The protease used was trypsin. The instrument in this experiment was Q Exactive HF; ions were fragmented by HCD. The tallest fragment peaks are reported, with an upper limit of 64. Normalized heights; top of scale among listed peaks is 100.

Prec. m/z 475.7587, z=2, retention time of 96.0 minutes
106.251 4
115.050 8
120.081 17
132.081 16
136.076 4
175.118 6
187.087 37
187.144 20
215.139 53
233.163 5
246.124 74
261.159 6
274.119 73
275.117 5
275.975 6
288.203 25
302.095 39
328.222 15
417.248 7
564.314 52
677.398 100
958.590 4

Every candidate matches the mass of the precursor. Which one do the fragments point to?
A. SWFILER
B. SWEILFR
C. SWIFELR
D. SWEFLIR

The answer is C. b and y ions matched in the spectrum: 4 for A, 3 for B, 6 for C and 4 for D.

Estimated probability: 0.99
Peak annotations: 120.08 (imm(F)) | 175.12 (y1) | 233.16 (internal-IF-CO) | 246.12 (a2) | 261.16 (internal-IF) | 274.12 (b2) | 288.20 (y2) | 417.25 (y3) | 564.31 (y4) | 677.40 (y5)